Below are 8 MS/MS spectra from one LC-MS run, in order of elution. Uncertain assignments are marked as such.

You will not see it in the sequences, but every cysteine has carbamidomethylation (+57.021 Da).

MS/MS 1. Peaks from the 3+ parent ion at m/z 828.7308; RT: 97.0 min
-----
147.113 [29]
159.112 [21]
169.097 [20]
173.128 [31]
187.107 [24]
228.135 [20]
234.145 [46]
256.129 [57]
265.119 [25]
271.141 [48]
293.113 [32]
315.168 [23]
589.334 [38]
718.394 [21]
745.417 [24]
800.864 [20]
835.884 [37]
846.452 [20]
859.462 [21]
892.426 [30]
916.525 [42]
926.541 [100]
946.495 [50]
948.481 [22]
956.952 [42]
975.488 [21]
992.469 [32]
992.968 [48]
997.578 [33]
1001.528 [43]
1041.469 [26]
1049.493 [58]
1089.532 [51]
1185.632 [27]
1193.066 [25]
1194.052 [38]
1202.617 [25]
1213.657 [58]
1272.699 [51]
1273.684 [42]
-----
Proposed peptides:
  VSSLNAEIASASEEQSNGVNQISK with a sodium ion in place of a proton (+21.982 Da) (unlocalised) [0.90]
Species: Bdellovibrio bacteriovorus | Precursor neutral mass: 2483.171 Da
Peaks accounted for:
147.113,y1
159.112,a2
169.097,b2-H2O
187.107,b2
234.145,y2
256.129,b3-H2O
271.141,internal-NGV
315.168,internal-SLN
589.334,y5
745.417,y7
835.884,y16^2+
859.462,y8
892.426,y17^2+
946.495,y9
956.952,y18^2+
992.469,y19^2+
992.968,y19^2+ iso1
1049.493,y20^2+
1193.066,y23^2+

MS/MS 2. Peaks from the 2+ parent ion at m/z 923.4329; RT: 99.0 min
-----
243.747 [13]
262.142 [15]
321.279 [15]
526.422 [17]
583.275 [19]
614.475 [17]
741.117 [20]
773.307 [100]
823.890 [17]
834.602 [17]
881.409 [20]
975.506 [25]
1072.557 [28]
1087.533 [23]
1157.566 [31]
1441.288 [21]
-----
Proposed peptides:
  DRDEEGAPPPLFQMDK selected as M+1 [0.60]
  something unlisted [0.40]
Precursor neutral mass: 1844.851 Da (M+1 peak)
Peaks accounted for:
262.142,y2
773.307,b7
975.506,y8
1072.557,y9

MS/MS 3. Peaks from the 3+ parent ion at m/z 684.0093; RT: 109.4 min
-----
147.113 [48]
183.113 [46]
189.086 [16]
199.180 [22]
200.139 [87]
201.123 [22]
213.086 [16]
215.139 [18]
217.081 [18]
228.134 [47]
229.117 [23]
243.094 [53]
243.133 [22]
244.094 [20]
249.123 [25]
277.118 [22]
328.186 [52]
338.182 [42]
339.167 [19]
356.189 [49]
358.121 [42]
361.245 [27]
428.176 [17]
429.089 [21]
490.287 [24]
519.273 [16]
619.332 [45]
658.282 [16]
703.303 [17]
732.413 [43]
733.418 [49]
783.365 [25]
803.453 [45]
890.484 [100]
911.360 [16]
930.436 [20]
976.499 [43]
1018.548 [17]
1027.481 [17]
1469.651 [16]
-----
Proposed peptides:
  QVQPGGSEFTQSALEETLK selected as M+1 [0.99]
Theoretical neutral mass: 2048.0062 Da | Share of listed intensity explained: 64% | Species: Bdellovibrio bacteriovorus | Precursor neutral mass: 2049.006 Da (M+1 peak)
Peaks accounted for:
147.113,y1
189.086,internal-SE-CO
200.139,a2
215.139,internal-TL
217.081,internal-SE
228.134,b2
243.133,internal-LE
249.123,internal-FT
277.118,internal-EF
338.182,b3-H2O
339.167,b3-NH3
356.189,b3
361.245,y3
428.176,internal-PGGSE
490.287,y4
619.332,y5
732.413,y6
733.418,y6 iso1
783.365,b8
803.453,y7
890.484,y8
930.436,b9
1018.548,y9

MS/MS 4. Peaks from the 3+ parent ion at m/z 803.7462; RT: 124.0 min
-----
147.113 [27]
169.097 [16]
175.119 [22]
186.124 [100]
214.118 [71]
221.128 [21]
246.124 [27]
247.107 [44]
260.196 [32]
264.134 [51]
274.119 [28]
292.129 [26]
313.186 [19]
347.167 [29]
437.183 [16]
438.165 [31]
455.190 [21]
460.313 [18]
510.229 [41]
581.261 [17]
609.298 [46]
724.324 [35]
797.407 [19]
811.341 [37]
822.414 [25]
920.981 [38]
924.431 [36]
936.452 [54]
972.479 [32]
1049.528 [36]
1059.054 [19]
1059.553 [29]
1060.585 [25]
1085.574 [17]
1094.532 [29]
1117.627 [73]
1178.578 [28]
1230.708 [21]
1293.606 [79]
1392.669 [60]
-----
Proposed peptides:
  QYYLSNNGTHIGPFNLETVLK selected as M+1 [0.90]
Theoretical neutral mass: 2407.2172 Da | Share of listed intensity explained: 32% | Species: Bdellovibrio bacteriovorus | Precursor neutral mass: 2408.217 Da (M+1 peak)
Peaks accounted for:
147.113,y1
260.196,y2
264.134,a2
274.119,b2-H2O
292.129,b2
437.183,b3-H2O
438.165,b3-NH3
455.190,b3
460.313,y4
797.407,parent-H2O^3+
920.981,y17^2+
1059.054,y19^2+
1059.553,y19^2+ iso1
1117.627,y10
1230.708,y11

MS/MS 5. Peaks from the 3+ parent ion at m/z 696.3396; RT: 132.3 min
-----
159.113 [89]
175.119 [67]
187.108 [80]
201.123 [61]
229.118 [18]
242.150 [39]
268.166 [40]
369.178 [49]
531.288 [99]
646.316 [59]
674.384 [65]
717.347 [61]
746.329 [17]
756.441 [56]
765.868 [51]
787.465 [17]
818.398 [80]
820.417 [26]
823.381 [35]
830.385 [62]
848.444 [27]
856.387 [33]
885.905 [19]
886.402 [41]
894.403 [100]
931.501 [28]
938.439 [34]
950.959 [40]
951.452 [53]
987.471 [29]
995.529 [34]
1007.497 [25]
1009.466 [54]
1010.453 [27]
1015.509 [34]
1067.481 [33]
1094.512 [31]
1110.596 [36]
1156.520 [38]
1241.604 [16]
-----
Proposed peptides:
  SVIQEFGPEFLTADGALDR with a sodium ion in place of a proton (+21.982 Da) (unlocalised) [0.90]
Species: Bdellovibrio bacteriovorus | Precursor neutral mass: 2085.997 Da
Peaks accounted for:
159.113,a2
175.119,y1
187.108,b2
201.123,internal-LD-CO
229.118,internal-LD
242.150,internal-IQ
531.288,y5
646.316,y6
717.347,y7
765.868,y14^2+
818.398,y8
830.385,y15^2+
885.905,y16-NH3^2+
894.403,y16^2+
931.501,y9
950.959,y17^2+
1009.466,b9
1156.520,b10

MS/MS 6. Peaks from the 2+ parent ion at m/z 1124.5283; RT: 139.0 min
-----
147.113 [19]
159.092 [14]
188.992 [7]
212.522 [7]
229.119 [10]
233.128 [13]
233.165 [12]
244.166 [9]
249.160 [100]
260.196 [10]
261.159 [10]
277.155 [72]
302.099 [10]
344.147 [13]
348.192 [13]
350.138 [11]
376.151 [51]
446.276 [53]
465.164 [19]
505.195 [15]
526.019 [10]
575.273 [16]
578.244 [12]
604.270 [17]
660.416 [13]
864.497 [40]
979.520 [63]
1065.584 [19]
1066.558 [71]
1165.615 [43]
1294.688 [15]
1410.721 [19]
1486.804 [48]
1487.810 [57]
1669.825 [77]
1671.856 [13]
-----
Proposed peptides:
  LYADDPYDEVSN(deam)GFTLWLK selected as M+1 [0.90]
Theoretical neutral mass: 2246.0419 Da | Share of listed intensity explained: 73% | Species: Bdellovibrio bacteriovorus | Precursor neutral mass: 2247.042 Da (M+1 peak)
Peaks accounted for:
147.113,y1
159.092,immonium W
229.119,internal-EV
249.160,a2
260.196,y2
277.155,b2
302.099,internal-ADD
344.147,internal-DEV
348.192,b3
376.151,internal-DPY
446.276,y3
465.164,internal-YADD
505.195,internal-PYDE
578.244,b5
660.416,y5
864.497,y7
979.520,y8
1066.558,y9
1165.615,y10
1294.688,y11
1669.825,y14

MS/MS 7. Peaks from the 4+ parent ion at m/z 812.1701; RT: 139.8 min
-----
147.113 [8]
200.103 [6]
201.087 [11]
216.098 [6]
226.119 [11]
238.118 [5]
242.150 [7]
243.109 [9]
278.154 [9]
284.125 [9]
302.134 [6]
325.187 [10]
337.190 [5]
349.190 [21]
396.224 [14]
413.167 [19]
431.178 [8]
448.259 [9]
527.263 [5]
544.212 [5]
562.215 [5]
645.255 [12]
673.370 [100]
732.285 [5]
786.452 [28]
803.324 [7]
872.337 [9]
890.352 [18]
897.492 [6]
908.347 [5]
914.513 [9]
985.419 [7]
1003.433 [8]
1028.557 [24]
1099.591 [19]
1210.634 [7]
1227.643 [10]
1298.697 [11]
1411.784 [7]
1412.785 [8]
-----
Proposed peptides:
  ETAEMTSASILQNTAVSVLAQANQLPQVAMK selected as M+1 [0.98]
Theoretical neutral mass: 3243.6479 Da | Share of listed intensity explained: 95% | Precursor neutral mass: 3244.651 Da (M+1 peak)
Peaks accounted for:
147.113,y1
200.103,internal-AQ
201.087,internal-AE
216.098,internal-NT
226.119,internal-PQ
242.150,internal-LQ
243.109,internal-QN
278.154,y2
284.125,b3-H2O
302.134,b3
325.187,internal-PQV
337.190,y6^2+
349.190,y3
396.224,internal-PQVA
413.167,b4-H2O
431.178,b4
448.259,y4
527.263,internal-PQVAM
544.212,b5-H2O
562.215,b5
645.255,b6-H2O
673.370,y6
732.285,b7-H2O
786.452,y7
803.324,b8-H2O
890.352,b9-H2O
897.492,y8-NH3
914.513,y8
1003.433,b10-H2O
1028.557,y9
1099.591,y10
1210.634,y11-NH3
1227.643,y11
1298.697,y12
1411.784,y13
1412.785,y13 iso1

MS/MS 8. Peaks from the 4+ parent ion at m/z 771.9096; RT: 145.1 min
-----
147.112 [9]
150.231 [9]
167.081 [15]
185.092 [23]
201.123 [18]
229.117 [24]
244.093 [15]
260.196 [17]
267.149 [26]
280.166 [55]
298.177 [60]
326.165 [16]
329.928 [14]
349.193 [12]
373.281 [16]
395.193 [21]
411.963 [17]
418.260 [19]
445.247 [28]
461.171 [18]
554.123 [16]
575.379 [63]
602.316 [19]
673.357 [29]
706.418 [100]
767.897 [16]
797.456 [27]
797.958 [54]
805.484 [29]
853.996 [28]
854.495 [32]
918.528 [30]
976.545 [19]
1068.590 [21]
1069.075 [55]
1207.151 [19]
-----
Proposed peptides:
  LDPSIFFQDADQLIRPSTAYVMTTLLK selected as M+1 [0.85]
  something unlisted [0.15]
Theoretical neutral mass: 3082.6049 Da | Share of listed intensity explained: 65% | Species: Bdellovibrio bacteriovorus | Precursor neutral mass: 3083.609 Da (M+1 peak)
Peaks accounted for:
147.112,y1
167.081,internal-PS-H2O
185.092,internal-PS
201.123,a2
229.117,b2
244.093,internal-QD
260.196,y2
298.177,a3
326.165,b3
373.281,y3
395.193,b4-H2O
445.247,internal-PSIF
575.379,y5
673.357,b6
706.418,y6
797.456,y14^2+
797.958,y14^2+ iso1
805.484,y7
853.996,y15^2+
854.495,y15^2+ iso1
1068.590,y19^2+

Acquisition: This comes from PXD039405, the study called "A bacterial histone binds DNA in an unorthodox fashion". The sample: organism: Bdellovibrio bacteriovorus; material: cells; extract: whole cell extract; method: Q Exactive, HCD, 120 min gradient. The sample was digested using trypsin. Precursor fragmentation: HCD.